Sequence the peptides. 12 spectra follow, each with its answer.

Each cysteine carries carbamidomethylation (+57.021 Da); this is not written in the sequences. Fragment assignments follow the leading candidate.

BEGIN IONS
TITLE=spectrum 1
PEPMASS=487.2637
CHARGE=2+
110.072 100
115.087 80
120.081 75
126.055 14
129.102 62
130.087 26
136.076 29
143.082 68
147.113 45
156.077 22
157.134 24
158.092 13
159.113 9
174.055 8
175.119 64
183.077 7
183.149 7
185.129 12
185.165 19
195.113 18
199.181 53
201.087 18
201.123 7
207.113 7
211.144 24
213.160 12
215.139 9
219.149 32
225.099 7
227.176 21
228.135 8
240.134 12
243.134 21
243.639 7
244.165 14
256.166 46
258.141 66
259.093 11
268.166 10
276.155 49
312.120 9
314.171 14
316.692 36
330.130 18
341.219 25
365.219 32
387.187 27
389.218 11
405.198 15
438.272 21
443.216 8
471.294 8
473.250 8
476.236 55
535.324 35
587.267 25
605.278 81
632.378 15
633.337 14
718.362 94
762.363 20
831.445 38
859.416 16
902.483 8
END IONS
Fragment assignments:
  147.113 y1 +K
  276.155 y2 +E
  405.198 y3 +E
  476.236 y4 +A
  605.278 y5 +E
  718.362 y6 +L
  831.445 y7 +L
  902.483 y8 +A
  143.082 b2 +AA
  256.166 b3 +L
  129.102 y1-H2O
  130.087 y1-NH3
  387.187 y3-H2O
  587.267 y5-H2O
  115.087 a2
  157.134 internal AL-CO
  183.077 internal EA-H2O
  185.129 internal AL
  199.181 internal LL-CO
  201.087 internal EA
  215.139 internal LE-CO
  227.176 internal LL
  243.134 internal LE
  259.093 internal EE
  312.120 internal EAE-H2O
  314.171 internal LEA
  330.130 internal EAE
  443.216 internal LEAE
Candidate: AALLEAEEK
Posterior probability: 99%
Modified residues: none | Matched intensity: 53% | Cleavages seen: 8 of 8 | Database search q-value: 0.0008 | Order not shown by the fragments: none

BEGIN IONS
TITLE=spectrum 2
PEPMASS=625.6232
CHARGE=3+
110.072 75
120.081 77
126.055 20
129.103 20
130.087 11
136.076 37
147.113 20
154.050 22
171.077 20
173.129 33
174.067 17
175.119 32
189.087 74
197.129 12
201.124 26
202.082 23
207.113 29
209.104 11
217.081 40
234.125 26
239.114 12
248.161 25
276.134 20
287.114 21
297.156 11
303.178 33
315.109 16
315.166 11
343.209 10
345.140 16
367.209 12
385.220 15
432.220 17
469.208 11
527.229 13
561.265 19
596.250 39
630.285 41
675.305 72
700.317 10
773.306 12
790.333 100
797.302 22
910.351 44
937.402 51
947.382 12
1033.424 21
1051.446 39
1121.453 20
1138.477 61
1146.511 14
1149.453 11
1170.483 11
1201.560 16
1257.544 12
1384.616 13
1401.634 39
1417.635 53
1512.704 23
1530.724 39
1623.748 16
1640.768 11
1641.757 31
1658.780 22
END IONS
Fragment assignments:
  147.113 y1 +K
  248.161 y2 +T
  385.220 y3 +H
  1201.560 y9
  1417.635 y11 +SE
  1530.724 y12 +L
  1658.780 y13 +Q
  217.081 b2 +SE
  345.140 b3 +Q
  129.103 y1-H2O
  130.087 y1-NH3
  367.209 y3-H2O
  700.317 y11-H2O 2+
  1512.704 y12-H2O
  1640.768 y13-H2O
  1641.757 y13-NH3
  189.087 a2
  110.072 imm. H
Candidate: SEQLSECREELEHTK
Posterior probability: 99%
Modified residues: only the fixed ones | Matched intensity: 29% | Cleavages seen: 7 of 14 | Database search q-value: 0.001 | Order not shown by the fragments: S1-E2, S5-E6, C7-E12

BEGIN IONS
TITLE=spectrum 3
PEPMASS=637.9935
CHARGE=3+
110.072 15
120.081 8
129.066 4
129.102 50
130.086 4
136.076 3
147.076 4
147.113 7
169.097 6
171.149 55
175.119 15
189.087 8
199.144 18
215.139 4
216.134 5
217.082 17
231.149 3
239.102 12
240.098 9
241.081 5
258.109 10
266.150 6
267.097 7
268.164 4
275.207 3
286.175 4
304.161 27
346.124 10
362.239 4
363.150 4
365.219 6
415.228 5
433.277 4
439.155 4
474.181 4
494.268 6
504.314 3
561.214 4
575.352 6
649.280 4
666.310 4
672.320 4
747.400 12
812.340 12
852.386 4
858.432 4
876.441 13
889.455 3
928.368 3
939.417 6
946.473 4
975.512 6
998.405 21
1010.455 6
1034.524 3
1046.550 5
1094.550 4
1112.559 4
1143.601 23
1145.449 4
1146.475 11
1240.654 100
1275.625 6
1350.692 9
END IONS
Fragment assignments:
  147.113 y1 +K
  275.207 y2 +K
  362.239 y3 +S
  433.277 y4 +A
  504.314 y5 +A
  575.352 y6 +A
  747.400 y8 +GD
  876.441 y9 +E
  975.512 y10 +V
  1046.550 y11 +A
  1143.601 y12 +P
  1240.654 y13 +P
  199.144 b2 +VV
  286.175 b3 +S
  672.320 b6 +EEQ
  129.102 y1-H2O
  130.086 y1-NH3
  858.432 y9-H2O
  1350.692 y14-H2O
  268.164 b3-H2O
  171.149 a2
  169.097 internal PA
  189.087 internal SE-CO
  216.134 internal SK
  217.082 internal SE
  240.098 internal EQ-H2O
  258.109 internal EQ
  266.150 internal PPA
  346.124 internal SEE
  365.219 internal PPAV
  474.181 internal SEEQ
Candidate: VVSEEQPPAVEGDAAASKK
Posterior probability: 99%
Modified residues: none | Matched intensity: 65% | Cleavages seen: 14 of 18 | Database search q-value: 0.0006 | Order not shown by the fragments: E4-Q6, G12-D13

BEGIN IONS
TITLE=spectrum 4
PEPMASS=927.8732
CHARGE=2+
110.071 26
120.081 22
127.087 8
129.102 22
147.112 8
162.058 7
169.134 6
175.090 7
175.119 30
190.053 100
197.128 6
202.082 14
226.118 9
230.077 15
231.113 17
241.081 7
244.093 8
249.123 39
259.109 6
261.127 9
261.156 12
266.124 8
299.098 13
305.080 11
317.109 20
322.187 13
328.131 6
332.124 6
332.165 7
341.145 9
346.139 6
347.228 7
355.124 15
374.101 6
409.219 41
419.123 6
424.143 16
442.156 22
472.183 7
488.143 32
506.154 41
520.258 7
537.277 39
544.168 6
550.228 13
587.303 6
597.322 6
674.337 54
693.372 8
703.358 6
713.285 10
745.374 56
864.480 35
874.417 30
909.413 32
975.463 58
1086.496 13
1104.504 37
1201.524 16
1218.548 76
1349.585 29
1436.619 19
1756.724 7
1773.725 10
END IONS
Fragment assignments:
  175.119 y1 +R
  322.187 y2 +F
  409.219 y3 +S
  537.277 y4 +Q
  674.337 y5 +H
  745.374 y6 +A
  874.417 y7 +E
  975.463 y8 +T
  1104.504 y9 +E
  1218.548 y10 +N
  1349.585 y11 +M
  1436.619 y12 +S
  190.053 b1 +(ac)-M(ox)
  305.080 b2 +D
  419.123 b3 +N
  506.154 b4 +S
  1086.496 y9-H2O
  1201.524 y10-NH3
  241.081 b2-CH4SO
  355.124 b3-CH4SO
  442.156 b4-CH4SO
  488.143 b4-H2O
  162.058 a1
  202.082 internal NS
  230.077 internal DN
  244.093 internal NE
  266.124 internal HQ
  299.098 internal DNS-H2O
  317.109 internal DNS
  110.071 imm. H
  120.081 imm. F
Candidate: (ac)-M(ox)DNSMNETEAHQSFR
Posterior probability: 99%
Modified residues: acetylation on the N-terminus and oxidation on M1 | Matched intensity: 71% | Cleavages seen: 14 of 14 | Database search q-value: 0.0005 | From protein: SFRICE_009716 (SFRICE_009716, A0A2H1V042) | Order not shown by the fragments: none

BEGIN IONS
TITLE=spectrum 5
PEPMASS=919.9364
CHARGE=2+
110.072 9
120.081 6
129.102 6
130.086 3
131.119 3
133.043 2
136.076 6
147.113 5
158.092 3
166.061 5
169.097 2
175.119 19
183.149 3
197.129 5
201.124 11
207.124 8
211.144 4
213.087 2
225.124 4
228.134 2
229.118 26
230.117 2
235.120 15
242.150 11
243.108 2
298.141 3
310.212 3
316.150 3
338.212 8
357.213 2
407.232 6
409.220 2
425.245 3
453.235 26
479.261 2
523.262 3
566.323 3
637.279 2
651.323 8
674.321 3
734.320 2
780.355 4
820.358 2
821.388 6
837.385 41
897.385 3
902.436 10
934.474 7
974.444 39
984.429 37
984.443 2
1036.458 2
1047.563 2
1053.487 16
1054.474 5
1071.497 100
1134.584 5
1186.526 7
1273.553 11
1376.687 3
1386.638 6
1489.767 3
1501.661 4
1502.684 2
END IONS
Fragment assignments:
  175.119 y1 +R
  409.220 y3 +AY
  523.262 y4 +N
  651.323 y5 +Q
  780.355 y6 +E
  837.385 y7 +G
  974.444 y8 +H
  1071.497 y9 +P
  1186.526 y10 +D
  1273.553 y11 +S
  637.279 y11 2+
  1386.638 y12 +L
  1501.661 y13 +D
  225.124 b2 +(pyro)-QI
  338.212 b3 +I
  453.235 b4 +D
  566.323 b5 +L
  158.092 y1-NH3
  820.358 y7-NH3
  1053.487 y9-H2O
  1054.474 y9-NH3
  197.129 a2
  310.212 a3
  201.124 internal LS
  207.124 internal PH-CO
  213.087 internal DP
  229.118 internal ID
  235.120 internal PH
  243.108 internal QN
  298.141 internal DLS-H2O
  316.150 internal DLS
  110.072 imm. H
  136.076 imm. Y
Candidate: (pyro)-QIIDLSDPHGEQNAYR
Posterior probability: 99%
Modified residues: cyclisation to pyroglutamate on the N-terminus | Matched intensity: 73% | Cleavages seen: 13 of 15 | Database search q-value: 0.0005 | Order not shown by the fragments: Q1-I2, A14-Y15

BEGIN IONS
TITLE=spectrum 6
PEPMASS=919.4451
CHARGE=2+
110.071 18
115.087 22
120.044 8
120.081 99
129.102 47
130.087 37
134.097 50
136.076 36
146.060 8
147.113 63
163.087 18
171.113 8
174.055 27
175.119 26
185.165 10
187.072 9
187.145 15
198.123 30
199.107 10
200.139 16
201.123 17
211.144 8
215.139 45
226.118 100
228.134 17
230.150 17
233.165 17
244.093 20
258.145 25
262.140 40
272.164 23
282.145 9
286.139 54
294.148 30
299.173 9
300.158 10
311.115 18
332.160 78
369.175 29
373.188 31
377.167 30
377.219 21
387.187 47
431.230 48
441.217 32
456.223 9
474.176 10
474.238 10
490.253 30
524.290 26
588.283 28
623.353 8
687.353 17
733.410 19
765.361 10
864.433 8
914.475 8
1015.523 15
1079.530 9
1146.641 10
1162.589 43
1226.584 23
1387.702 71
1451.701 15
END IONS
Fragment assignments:
  147.113 y1 +K
  294.148 y2 +M(ox)
  441.217 y3 +F
  588.283 y4 +F
  687.353 y5 +V
  1079.530 y8 +TYQ
  1226.584 y9 +F
  1451.701 y11 +PQ
  286.139 b3 +DGI
  387.187 b4 +T
  129.102 y1-H2O
  130.087 y1-NH3
  230.150 y2-CH4SO
  377.219 y3-CH4SO
  524.290 y4-CH4SO
  623.353 y5-CH4SO
  914.475 y7-CH4SO
  1015.523 y8-CH4SO
  1162.589 y9-CH4SO
  1387.702 y11-CH4SO
  369.175 b4-H2O
  258.145 a3
  373.188 internal PQF
  474.238 internal TPQF
  765.361 internal PQFTYQ
  120.081 imm. F
  136.076 imm. Y
Candidate: DGITPQFTYQVFFM(ox)K
Posterior probability: 99%
Modified residues: oxidation on M14 | Matched intensity: 50% | Cleavages seen: 9 of 14 | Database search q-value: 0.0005 | Order not shown by the fragments: D1-I3, P5-Q6, T8-Q10

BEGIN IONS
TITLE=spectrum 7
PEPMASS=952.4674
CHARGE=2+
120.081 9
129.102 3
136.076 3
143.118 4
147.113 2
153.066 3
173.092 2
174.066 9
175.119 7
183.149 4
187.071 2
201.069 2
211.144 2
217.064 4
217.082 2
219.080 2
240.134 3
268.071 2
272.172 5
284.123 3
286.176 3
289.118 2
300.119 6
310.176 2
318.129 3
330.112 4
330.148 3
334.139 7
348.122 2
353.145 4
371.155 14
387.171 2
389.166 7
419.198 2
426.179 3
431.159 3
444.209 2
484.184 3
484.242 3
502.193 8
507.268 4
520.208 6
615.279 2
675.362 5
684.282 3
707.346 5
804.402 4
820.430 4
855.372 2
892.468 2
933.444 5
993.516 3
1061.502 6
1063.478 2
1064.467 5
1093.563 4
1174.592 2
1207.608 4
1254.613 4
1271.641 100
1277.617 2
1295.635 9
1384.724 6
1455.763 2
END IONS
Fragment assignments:
  175.119 y1 +R
  675.362 y6
  804.402 y7 +E
  933.444 y8 +E
  1061.502 y9 +Q
  1174.592 y10 +I
  1271.641 y11 +P
  1384.724 y12 +I
  1455.763 y13 +A
  219.080 b2 +MS
  348.122 b3 +E
  520.208 b5 +TA
  1254.613 y11-NH3
  201.069 b2-H2O
  330.112 b3-H2O
  431.159 b4-H2O
  502.193 b5-H2O
  615.279 b6-H2O
  173.092 internal TA
  183.149 internal IP-CO
  187.071 internal EG
  211.144 internal IP
  217.082 internal SE
  286.176 internal TAI
  300.119 internal SET-H2O
  318.129 internal SET
  389.166 internal SETA
Candidate: MSETAIPIQEEGCAVLR
Posterior probability: 99%
Modified residues: only the fixed ones | Matched intensity: 58% | Cleavages seen: 11 of 16 | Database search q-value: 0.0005 | Order not shown by the fragments: M1-S2, G12-L16

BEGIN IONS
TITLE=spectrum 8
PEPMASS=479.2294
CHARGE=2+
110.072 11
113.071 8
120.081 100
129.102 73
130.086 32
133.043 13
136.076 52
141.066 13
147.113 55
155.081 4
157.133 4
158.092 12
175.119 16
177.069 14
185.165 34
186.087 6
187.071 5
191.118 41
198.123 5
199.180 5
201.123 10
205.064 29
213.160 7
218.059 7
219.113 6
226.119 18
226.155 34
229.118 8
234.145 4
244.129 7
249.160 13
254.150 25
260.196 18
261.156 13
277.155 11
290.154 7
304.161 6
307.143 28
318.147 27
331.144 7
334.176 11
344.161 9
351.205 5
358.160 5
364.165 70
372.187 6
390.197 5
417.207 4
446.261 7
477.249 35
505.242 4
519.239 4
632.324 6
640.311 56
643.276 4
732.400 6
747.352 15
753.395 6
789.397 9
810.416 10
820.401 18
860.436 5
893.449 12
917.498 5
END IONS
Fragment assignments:
  147.113 y1 +K
  307.143 y2 +C
  364.165 y3 +G
  477.249 y4 +L
  640.311 y5 +Y
  753.395 y6 +I
  810.416 y7 +G
  205.064 b2 +M(ox)G
  318.147 b3 +I
  129.102 y1-H2O
  130.086 y1-NH3
  141.066 b2-CH4SO
  254.150 b3-CH4SO
  747.352 b7-CH4SO
  177.069 a2
  290.154 a3
  331.144 internal LGC
  334.176 internal GIY
  133.043 imm. C(cam)
  136.076 imm. Y
Candidate: M(ox)GIYLGCK
Posterior probability: 99%
Modified residues: oxidation on M1 | Matched intensity: 52% | Cleavages seen: 7 of 7 | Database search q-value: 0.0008 | Order not shown by the fragments: none

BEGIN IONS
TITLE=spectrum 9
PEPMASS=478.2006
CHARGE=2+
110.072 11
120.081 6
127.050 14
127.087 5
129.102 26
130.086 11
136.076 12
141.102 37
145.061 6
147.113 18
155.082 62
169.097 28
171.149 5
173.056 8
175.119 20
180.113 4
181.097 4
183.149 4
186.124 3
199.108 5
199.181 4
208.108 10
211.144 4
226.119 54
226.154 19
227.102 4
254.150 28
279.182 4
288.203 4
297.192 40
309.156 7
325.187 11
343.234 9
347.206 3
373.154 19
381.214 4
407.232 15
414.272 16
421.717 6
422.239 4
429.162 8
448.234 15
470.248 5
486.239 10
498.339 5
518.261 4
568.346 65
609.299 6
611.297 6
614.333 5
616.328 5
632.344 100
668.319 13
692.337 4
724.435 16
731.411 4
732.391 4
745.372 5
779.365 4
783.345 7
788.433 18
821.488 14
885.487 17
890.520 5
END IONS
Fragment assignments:
  175.119 y1 +R
  288.203 y2 +I
  448.234 y3 +C
  611.297 y4 +Y
  668.319 y5 +G
  783.345 y6 +D
  173.056 b2 +GD
  145.061 a2
  136.076 imm. Y
Candidate: GDDGYCIR
Posterior probability: 90%
Modified residues: only the fixed ones | Matched intensity: 10% | Cleavages seen: 6 of 7 | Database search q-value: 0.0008 | Order not shown by the fragments: G1-D2

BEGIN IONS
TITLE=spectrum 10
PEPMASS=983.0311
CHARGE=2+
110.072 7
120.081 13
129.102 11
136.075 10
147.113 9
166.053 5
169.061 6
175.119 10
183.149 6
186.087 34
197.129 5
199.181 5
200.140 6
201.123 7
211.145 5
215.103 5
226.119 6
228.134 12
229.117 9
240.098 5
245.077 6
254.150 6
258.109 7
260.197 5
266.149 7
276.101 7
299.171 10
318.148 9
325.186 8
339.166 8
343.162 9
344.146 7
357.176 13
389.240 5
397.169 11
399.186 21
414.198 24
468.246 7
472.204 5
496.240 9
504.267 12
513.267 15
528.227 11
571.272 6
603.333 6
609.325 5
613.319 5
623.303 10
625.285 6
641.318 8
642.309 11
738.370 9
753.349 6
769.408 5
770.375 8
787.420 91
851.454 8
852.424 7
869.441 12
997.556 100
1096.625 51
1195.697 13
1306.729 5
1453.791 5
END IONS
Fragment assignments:
  147.113 y1 +K
  260.197 y2 +L
  389.240 y3 +E
  504.267 y4 +D
  603.333 y5 +V
  787.420 y7 +PS
  997.556 y9 +PL
  1096.625 y10 +V
  1195.697 y11 +V
  186.087 b2 +AN
  299.171 b3 +L
  414.198 b4 +D
  513.267 b5 +V
  642.309 b6 +E
  770.375 b7 +Q
  869.441 b8 +V
  129.102 y1-H2O
  769.408 y7-H2O
  1306.729 y12-NH3
  169.061 b2-NH3
  397.169 b4-NH3
  496.240 b5-NH3
  625.285 b6-NH3
  183.149 internal PL-CO
  197.129 internal VP
  200.140 internal NL-CO
  201.123 internal LD-CO
  211.145 internal PL
  215.103 internal DV
  228.134 internal NL
  229.117 internal LD
  240.098 internal EQ-H2O
  245.077 internal DE
  258.109 internal EQ
  339.166 internal VEQ-H2O
  343.162 internal NLD
  344.146 internal DVE
  357.176 internal VEQ
  399.186 internal PSVD
  472.204 internal DVEQ
  528.227 internal PSVDE
  609.325 internal PLPSVD
  641.318 internal PSVDEL
Candidate: ANLDVEQVVPLPSVDELK
Posterior probability: 99%
Modified residues: none | Matched intensity: 80% | Cleavages seen: 14 of 17 | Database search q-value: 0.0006 | From protein: 2',5'-phosphodiesterase 12 (LOC118273399, A0A9R0DAK5) | Order not shown by the fragments: A1-N2, P10-L11, P12-S13

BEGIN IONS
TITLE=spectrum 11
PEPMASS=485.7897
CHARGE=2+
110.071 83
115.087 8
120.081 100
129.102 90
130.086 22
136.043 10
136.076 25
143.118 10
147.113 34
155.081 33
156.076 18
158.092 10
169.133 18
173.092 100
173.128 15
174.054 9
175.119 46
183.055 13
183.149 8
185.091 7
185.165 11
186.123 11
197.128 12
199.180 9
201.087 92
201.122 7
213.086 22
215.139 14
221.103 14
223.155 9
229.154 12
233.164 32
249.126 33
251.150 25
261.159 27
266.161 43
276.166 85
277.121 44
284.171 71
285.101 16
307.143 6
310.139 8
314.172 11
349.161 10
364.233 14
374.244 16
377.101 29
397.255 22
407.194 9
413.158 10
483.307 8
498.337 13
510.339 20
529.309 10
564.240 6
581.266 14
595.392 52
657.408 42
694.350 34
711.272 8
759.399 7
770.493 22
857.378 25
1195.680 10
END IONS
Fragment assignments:
  147.113 y1 +K
  284.171 y2 +H
  397.255 y3 +L
  510.339 y4 +L
  657.408 y5 +F
  770.493 y6 +L
  201.087 b2 +AE
  314.172 b3 +L
  129.102 y1-H2O
  130.086 y1-NH3
  266.161 y2-H2O
  173.092 a2
  364.233 internal LLH
  374.244 internal LFL
  110.071 imm. H
  120.081 imm. F
Candidate: AELFLLHK
Posterior probability: 99%
Modified residues: none | Matched intensity: 47% | Cleavages seen: 6 of 7 | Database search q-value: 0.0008 | Order not shown by the fragments: A1-E2

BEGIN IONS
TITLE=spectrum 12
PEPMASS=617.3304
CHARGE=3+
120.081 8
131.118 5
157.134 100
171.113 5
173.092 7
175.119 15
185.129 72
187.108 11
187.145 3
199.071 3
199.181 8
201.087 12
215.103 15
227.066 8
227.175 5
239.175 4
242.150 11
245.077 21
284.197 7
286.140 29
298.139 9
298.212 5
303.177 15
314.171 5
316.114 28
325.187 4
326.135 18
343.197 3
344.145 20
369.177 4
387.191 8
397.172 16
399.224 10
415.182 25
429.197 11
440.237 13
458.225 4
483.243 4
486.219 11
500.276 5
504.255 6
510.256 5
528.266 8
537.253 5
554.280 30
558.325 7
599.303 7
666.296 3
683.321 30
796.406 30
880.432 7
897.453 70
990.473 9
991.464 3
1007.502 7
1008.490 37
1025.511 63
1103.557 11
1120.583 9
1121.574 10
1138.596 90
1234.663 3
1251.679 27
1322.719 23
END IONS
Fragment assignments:
  175.119 y1 +R
  303.177 y2 +Q
  440.237 y3 +H
  554.280 y4 +N
  683.321 y5 +E
  796.406 y6 +L
  897.453 y7 +T
  1025.511 y8 +Q
  1138.596 y9 +L
  1251.679 y10 +I
  1322.719 y11 +A
  185.129 b2 +LA
  314.171 b3 +E
  429.197 b4 +D
  528.266 b5 +V
  599.303 b6 +A
  537.253 y4-NH3
  666.296 y5-NH3
  880.432 y7-NH3
  1007.502 y8-H2O
  1008.490 y8-NH3
  504.255 y8-H2O 2+
  1120.583 y9-H2O
  1121.574 y9-NH3
  1234.663 y10-NH3
  510.256 b5-H2O
  157.134 a2
  171.113 internal VA
  173.092 internal AE-CO
  187.108 internal DV-CO
  199.181 internal IL-CO
  201.087 internal AE
  215.103 internal DV
  227.066 internal ED-H2O
  227.175 internal IL
  242.150 internal LQ
  245.077 internal ED
  284.197 internal VAI
  286.140 internal DVA
  298.212 internal AIL
  316.114 internal AED
  325.187 internal LQT-H2O
  326.135 internal EDV-H2O
  343.197 internal LQT
  344.145 internal EDV
  399.224 internal DVAI
  415.182 internal AEDV
  458.225 internal TLEN
Candidate: LAEDVAILQTLENHQR
Posterior probability: 99%
Modified residues: none | Matched intensity: 89% | Cleavages seen: 14 of 15 | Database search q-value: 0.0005 | Order not shown by the fragments: L1-A2

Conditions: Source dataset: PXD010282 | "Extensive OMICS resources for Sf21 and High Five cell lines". The study's record names Spodoptera frugiperda and Trichoplusia ni. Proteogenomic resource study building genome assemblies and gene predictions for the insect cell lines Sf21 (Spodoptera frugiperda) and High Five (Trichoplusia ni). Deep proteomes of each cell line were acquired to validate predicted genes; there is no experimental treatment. The enzyme used for digestion was trypsin. The software merged each recognised isotope cluster into one peak at charge 1.